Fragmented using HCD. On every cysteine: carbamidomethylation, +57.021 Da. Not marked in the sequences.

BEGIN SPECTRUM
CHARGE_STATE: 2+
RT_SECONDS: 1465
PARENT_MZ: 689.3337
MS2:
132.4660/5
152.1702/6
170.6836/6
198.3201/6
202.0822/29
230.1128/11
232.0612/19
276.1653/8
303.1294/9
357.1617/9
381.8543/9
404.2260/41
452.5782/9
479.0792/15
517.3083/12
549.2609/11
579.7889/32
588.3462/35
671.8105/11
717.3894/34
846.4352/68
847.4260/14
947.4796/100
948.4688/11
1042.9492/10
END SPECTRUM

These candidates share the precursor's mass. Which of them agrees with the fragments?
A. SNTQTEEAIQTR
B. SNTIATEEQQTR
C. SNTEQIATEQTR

Answer: A, SNTQTEEAIQTR. Ion types: b and y; matched: 9 for A, 4 for B and 4 for C.

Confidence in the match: 99%
Explained peaks: 202.0822 is b2 | 230.1128 is TQ internal | 276.1653 is y2 | 303.1294 is b3 | 404.2260 is y3 | 517.3083 is y4 | 579.7889 is y10-H2O++ | 588.3462 is y5 | 717.3894 is y6 | 846.4352 is y7 | 947.4796 is y8